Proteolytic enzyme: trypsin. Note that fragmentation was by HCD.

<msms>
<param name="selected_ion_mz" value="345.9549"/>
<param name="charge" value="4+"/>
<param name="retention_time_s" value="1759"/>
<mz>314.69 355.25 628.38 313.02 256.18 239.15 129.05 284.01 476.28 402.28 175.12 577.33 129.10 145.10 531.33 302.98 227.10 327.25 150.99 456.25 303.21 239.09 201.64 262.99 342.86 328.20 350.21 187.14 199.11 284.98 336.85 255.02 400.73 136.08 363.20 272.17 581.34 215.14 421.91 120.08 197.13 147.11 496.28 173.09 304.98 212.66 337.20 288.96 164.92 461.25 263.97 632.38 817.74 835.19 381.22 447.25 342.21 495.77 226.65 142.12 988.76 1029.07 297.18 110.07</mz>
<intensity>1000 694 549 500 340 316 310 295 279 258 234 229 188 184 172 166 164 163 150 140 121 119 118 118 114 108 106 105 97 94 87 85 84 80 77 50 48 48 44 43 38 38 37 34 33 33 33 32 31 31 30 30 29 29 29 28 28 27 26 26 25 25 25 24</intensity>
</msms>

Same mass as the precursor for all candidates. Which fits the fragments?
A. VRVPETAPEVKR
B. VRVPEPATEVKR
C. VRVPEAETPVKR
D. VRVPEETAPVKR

VRVPETAPEVKR, listed as A.

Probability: 0.99
What each peak is: b2-NH3^2+ (120.08); int TA-CO (145.10); int TA (173.09); y1 (175.12); int VP (197.13); int PE-CO (199.11); y3^2+ (201.64); b4^2+ (226.65); int PE (227.10); b2-NH3 (239.15); b2 (256.18); y2 (303.21); y5^2+ (314.69); a3 (327.25); y9^3+ (342.86); y6^2+ (350.21); b3 (355.25); y7^2+ (400.73); y3 (402.28); y8-H2O^2+ (456.25); y4 (531.33); b5 (581.34); y5 (628.38)